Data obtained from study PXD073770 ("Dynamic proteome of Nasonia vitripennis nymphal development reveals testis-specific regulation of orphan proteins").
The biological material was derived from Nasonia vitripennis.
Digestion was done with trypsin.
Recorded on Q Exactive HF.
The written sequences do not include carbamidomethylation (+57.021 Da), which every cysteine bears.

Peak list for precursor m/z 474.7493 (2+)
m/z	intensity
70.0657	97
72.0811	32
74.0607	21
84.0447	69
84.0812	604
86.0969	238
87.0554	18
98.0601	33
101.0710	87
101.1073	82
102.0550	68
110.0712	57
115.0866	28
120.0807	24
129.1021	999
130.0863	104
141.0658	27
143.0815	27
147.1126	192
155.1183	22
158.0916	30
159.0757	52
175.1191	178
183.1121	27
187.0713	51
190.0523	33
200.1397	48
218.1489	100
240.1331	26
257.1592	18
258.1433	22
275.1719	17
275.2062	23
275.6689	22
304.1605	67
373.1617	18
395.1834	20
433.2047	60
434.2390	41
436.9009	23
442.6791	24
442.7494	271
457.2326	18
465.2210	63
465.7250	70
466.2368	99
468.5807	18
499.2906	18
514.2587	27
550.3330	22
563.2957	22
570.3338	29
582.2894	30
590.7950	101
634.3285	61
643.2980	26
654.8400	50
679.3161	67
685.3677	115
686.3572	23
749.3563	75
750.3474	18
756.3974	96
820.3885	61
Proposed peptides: {"KADALQM(+15.99)R": 0.99}
Molecular formula: C38H69N13O13S | Precursor mass error: -1.9 ppm | Share of listed intensity explained: 41% | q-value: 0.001 | Organism: Nasonia vitripennis | Residues whose order the peaks leave open: Q6-M7
Peak assignments:
84.08  immonium K-NH3
442.75  precursor-CH4SO^2
86.10  immonium L/I
175.12  y1
466.24  precursor-NH3^2
756.40  y7-CH4SO
101.07  immonium Q
101.11  a1
749.36  y6
84.04  immonium Q-NH3
634.33  y5
820.39  y7
200.14  b2
158.09  y1-NH3
570.33  y5-CH4SO
183.11  b2-NH3
563.30  y4
499.29  b5